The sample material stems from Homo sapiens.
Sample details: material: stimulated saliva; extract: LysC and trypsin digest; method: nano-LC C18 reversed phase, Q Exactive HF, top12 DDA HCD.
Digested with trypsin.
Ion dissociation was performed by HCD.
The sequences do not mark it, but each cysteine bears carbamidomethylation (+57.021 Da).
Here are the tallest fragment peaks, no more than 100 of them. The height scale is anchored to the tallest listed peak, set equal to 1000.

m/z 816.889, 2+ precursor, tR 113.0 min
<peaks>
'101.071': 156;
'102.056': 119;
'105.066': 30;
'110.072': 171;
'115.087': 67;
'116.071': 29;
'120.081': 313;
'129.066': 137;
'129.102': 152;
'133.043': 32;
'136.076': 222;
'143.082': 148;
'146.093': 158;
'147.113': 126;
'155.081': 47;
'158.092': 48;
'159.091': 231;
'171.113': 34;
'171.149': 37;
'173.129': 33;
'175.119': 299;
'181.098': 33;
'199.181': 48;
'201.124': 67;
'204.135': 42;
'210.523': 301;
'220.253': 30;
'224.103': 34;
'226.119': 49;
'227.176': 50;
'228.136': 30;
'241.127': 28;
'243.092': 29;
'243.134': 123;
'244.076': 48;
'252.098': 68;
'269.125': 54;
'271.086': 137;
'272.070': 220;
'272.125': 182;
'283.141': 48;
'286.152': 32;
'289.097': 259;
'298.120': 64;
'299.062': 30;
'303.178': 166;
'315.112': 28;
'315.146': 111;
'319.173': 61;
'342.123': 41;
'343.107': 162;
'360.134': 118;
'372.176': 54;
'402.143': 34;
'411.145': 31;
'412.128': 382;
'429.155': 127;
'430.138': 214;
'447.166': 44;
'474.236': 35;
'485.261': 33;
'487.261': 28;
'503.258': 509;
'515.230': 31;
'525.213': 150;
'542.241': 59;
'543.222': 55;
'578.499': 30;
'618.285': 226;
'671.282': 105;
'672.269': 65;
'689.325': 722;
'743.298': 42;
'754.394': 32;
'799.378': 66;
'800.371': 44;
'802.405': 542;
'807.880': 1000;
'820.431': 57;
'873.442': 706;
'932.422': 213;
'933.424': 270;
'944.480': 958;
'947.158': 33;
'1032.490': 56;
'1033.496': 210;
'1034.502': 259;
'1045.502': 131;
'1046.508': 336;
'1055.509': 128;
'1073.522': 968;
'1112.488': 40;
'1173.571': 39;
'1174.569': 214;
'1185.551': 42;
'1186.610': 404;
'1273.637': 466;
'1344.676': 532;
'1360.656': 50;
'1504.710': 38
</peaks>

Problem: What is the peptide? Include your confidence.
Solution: QCASLQ[Deamidated]AAIADAEQR
Probability: 99%

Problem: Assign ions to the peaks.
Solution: 101.071 -> a1, 102.056 -> immonium E, 115.087 -> internal AA-CO, 133.043 -> immonium C(cam), 143.082 -> internal AA, 158.092 -> y1-NH3, 173.129 -> internal SL-CO, 175.119 -> y1, 201.124 -> internal SL, 243.134 -> internal LQ[Deamidated], 271.086 -> b2-H2O, 272.070 -> b2-NH3, 272.125 -> internal Q[Deamidated]AA, 286.152 -> y2-NH3, 289.097 -> b2, 303.178 -> y2, 342.123 -> b3-H2O, 343.107 -> b3-NH3, 360.134 -> b3, 429.155 -> b4-H2O, 430.138 -> b4-NH3, 447.166 -> b4, 503.258 -> y4, 542.241 -> b5-H2O, 543.222 -> b5-NH3, 618.285 -> y5, 671.282 -> b6-H2O, 672.269 -> b6-NH3, 689.325 -> y6, 743.298 -> b7-NH3, 802.405 -> y7, 807.880 -> precursor-H2O(2+), 873.442 -> y8, 944.480 -> y9, 1055.509 -> y10-H2O, 1073.522 -> y10, 1186.610 -> y11, 1273.637 -> y12, 1344.676 -> y13, 1504.710 -> y14